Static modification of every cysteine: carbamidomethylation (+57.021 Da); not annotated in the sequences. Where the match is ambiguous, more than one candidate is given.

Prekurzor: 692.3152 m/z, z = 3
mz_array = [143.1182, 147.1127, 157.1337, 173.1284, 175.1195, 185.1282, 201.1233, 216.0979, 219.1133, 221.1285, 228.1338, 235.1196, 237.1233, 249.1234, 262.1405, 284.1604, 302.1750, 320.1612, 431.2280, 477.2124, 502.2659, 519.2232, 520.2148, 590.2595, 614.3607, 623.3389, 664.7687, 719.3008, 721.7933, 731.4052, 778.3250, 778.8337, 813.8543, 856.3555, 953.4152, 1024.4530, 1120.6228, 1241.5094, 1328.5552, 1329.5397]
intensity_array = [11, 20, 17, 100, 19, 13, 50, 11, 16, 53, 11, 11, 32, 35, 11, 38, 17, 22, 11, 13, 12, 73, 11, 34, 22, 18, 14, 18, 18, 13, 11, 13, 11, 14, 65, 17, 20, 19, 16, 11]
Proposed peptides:
- SLTFALNSGCAPHEAPCDK, probability 99%
Calculated mass: 2073.9248 Da | Precursor error: -0.5 ppm | Matched intensity: 82% | Bonds covered: 15 of 18 | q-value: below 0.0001 | Order not shown by the fragments: S1-L2, G9-C10, P16-C17
Peaks accounted for: y1 147.1127, internal-AL-CO 157.1337, a2 173.1284, internal-AL 185.1282, b2 201.1233, internal-FA 219.1133, internal-TF-CO 221.1285, internal-LN 228.1338, internal-PH 235.1196, internal-TF 249.1234, y2 262.1405, b3-H2O 284.1604, b3 302.1750, internal-TFA 320.1612, b4-H2O 431.2280, y8^2+ 477.2124, b5-H2O 502.2659, y4 519.2232, y5 590.2595, y12^2+ 664.7687, y6 719.3008, y13^2+ 721.7933, y14^2+ 778.3250, y14^2+ isotope 778.8337, y15^2+ 813.8543, y7 856.3555, y8 953.4152, y9 1024.4530, y11 1241.5094, y12 1328.5552

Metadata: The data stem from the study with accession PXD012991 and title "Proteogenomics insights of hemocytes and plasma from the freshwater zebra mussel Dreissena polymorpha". Biological source: Dreissena polymorpha. The protease used was trypsin. The spectra were recorded on Q Exactive.